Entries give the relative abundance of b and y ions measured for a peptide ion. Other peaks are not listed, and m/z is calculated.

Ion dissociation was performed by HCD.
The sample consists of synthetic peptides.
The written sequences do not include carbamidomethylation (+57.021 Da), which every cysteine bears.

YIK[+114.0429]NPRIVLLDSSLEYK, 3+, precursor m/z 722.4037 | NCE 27
147.113	4	y1
277.155	10	b2
310.176	10	y2
421.201	1	y7^2
439.219	1	y3
443.748	2	b6^2
500.290	4	b7^2
519.293	7	b3
549.825	6	b8^2
606.367	7	b9^2
633.336	2	b4
639.335	2	y5
662.909	2	b10^2
718.411	1	y12^2
720.422	3	b11^2
726.367	8	y6
766.938	17	y13^2
807.454	2	b13^2
823.959	29	y14^2
841.394	11	y7
928.517	4	b15^2
945.028	100	y15^2
954.478	9	y8
1001.570	8	y16^2
1067.562	9	y9
1098.642	3	b8
1166.630	2	y10
1211.726	2	b9
1279.714	1	y11

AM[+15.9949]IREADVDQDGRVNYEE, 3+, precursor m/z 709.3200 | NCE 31
148.060	100	y1
219.080	10	b2
277.103	12	y2
332.164	3	b3
402.189	20	b7^2
440.166	5	y3
451.724	3	b8^2
509.237	13	b9^2
617.308	9	b5
688.345	10	b6
737.341	30	b13^2
786.875	11	b14^2
803.372	77	b7
843.897	90	b15^2
866.400	26	y7
902.440	26	b8
925.429	54	b16^2
981.427	32	y8
989.950	37	b17^2
1017.467	30	b9
1109.486	11	y9
1224.513	10	y10
1260.552	7	b11

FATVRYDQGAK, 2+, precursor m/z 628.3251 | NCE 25
147.113	27	y1
218.150	3	y2
219.113	5	b2
275.171	10	y3
403.230	73	y4
518.257	3	y5
519.272	13	y9^2
519.754	5	b9^2
554.791	4	y10^2
555.272	4	b10^2
853.420	100	b7
981.479	11	b8
1037.537	6	y9
1038.500	11	b9
1109.537	46	b10

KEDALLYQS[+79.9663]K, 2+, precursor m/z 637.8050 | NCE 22
147.113	27	y1
258.145	21	b2
314.111	28	y2
373.172	58	b3
442.170	23	y3
444.209	33	b4
557.293	61	b5
605.233	88	y4
670.377	100	b6
718.317	72	y5
831.401	41	y6
833.440	53	b7
902.438	50	y7
961.499	37	b8
1017.465	48	y8
1128.497	29	b9
1146.508	67	y9

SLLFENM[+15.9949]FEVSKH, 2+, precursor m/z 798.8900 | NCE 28
156.077	91	y1
201.123	100	b2
284.172	11	y2
314.207	76	b3
371.204	39	y3
461.276	9	b4
470.272	20	y4
504.234	10	y8^2
568.756	13	y9^2
590.318	5	b5
599.315	13	y5
642.290	68	y10^2
698.832	80	y11^2
704.361	3	b6
746.383	19	y6
755.374	7	y12^2
851.397	5	b7
893.419	11	y7
998.465	2	b8
1007.461	38	y8
1127.508	6	b9
1136.504	45	y9
1226.576	5	b10
1283.573	55	y10
1396.657	14	y11
1441.703	5	b12

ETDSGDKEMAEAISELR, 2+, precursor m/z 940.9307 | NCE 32
175.119	29	y1
231.098	5	b2
288.203	48	y2
346.124	5	b3
417.246	5	y3
433.157	3	b4
490.178	4	b5
504.278	38	y4
605.205	10	b6
617.362	22	y5
638.832	26	y11^2
688.399	47	y6
689.296	2	b13^2
696.345	3	y12^2
724.856	10	y13^2
733.300	10	b7
768.372	67	y14^2
817.441	46	y7
825.886	26	y15^2
862.342	22	b8
876.409	25	y16^2
888.479	70	y8
993.383	9	b9
1019.519	95	y9
1064.420	3	b10
1148.562	100	y10
1193.463	4	b11
1264.500	4	b12
1276.657	29	y11
1377.584	4	b13
1391.683	12	y12
1448.705	15	y13
1464.616	2	b14
1535.737	5	y14
1593.658	3	b15
1650.764	5	y15

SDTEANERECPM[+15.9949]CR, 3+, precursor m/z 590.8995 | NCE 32
175.119	3	y1
203.066	35	b2
290.123	3	y4^2
304.114	8	b3
335.150	2	y2
370.138	1	y5^2
433.157	2	b4
504.194	2	b5
512.710	7	y7^2
577.231	8	y8^2
579.238	15	y4
634.252	30	y9^2
669.771	100	y10^2
734.292	58	y11^2
739.268	4	y5
747.279	2	b7
784.816	75	y12^2
842.330	11	y13^2
868.311	2	y6

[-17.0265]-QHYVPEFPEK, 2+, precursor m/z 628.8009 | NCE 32
147.113	14	y1
249.098	75	b2
276.155	7	y2
369.166	1	b6^2
373.208	56	y3
412.162	100	b3
511.230	32	b4
520.277	24	y4
649.319	2	y5
737.325	5	b6
746.372	79	y6
845.440	10	y7
884.394	3	b7
1008.504	7	y8

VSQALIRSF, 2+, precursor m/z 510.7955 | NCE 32
166.086	7	y1
187.108	12	b2
253.118	4	y2
315.166	5	b3
318.197	2	y5^2
386.203	8	b4
409.219	31	y3
417.745	2	y7^2
461.261	2	y8^2
499.287	2	b5
522.303	46	y4
635.388	60	y5
706.425	100	y6
768.473	3	b7
834.483	41	y7
921.515	52	y8

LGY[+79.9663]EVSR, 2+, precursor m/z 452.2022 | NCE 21
171.113	19	b2
175.119	6	y1
262.151	13	y2
361.219	9	y3
395.660	20	y6^2
414.142	9	b3
490.262	10	y4
543.185	7	b4
642.253	4	b5
733.292	45	y5
790.313	100	y6